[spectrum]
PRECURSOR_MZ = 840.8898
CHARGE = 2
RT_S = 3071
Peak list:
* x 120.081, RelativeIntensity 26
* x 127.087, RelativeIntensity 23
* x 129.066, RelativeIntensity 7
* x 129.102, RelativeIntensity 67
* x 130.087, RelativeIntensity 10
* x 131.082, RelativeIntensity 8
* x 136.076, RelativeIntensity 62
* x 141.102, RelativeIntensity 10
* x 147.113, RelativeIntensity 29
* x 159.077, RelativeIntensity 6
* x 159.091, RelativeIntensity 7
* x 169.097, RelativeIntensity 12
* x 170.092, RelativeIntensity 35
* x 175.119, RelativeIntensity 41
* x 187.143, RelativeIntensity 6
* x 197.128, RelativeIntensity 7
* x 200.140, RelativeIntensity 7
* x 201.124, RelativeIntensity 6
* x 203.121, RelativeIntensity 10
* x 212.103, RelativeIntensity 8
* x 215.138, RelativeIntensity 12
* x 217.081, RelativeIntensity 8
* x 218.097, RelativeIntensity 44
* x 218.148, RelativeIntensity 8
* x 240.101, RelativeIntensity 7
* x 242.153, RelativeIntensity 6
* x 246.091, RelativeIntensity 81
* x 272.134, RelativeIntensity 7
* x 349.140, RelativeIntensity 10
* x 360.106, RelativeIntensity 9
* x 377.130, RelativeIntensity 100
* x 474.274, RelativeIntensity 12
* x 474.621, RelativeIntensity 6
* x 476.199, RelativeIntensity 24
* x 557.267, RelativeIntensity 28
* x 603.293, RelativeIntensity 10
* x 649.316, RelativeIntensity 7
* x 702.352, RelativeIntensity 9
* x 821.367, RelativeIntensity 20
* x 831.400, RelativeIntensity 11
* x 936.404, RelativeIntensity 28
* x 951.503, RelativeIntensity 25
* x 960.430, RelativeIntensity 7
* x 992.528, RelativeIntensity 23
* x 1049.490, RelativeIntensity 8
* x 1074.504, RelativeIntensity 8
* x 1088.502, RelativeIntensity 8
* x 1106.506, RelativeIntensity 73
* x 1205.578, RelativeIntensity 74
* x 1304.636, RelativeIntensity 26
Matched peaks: 147.11 is y1+, 218.15 is y2+, 557.27 is y5+, 936.40 is y8+, 1049.49 is y9+, 1106.51 is y10+, 1205.58 is y11+, 603.29 is y11++, 1304.64 is y12+, 246.09 is b2+, 377.13 is b3+, 476.20 is b4+, 129.10 is y1-H2O+, 130.09 is y1-NH3+, 200.14 is y2-H2O+, 201.12 is y2-NH3+, 1088.50 is y10-H2O+, 360.11 is b3-NH3+, 218.10 is a2+, 349.14 is a3+, 131.08 is internal SA-CO, 159.08 is internal SA, 217.08 is internal DT, 136.08 is Imm-Y
Assignment: NMMVVGIDTYHDSAK
Probability correct: 99%
Alternative assignments: none in contention
Chemical formula: C71H113N19O24S2
Calculated mass: 1679.7647 Da
Intensity explained: 67%
Bonds covered: 9 of 14
Source protein: Piwi (DPMN_150059, A0A9D4J1P3)
Residues: 692-706
Precursor neutral mass: 1679.765 Da
Residues the ladder does not order: N1-M2, D8-Y10, H11-S13

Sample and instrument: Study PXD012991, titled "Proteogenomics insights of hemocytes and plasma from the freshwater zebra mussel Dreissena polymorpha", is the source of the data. Species sampled: Dreissena polymorpha. Proteogenomic study of zebra mussel hemolymph combining RNA-seq-derived protein databases with shotgun proteomics to discover immune proteins in hemocytes and plasma. Four hemolymph-derived protein samples were analysed. Proteins were proteolysed with trypsin. Recorded on Q Exactive.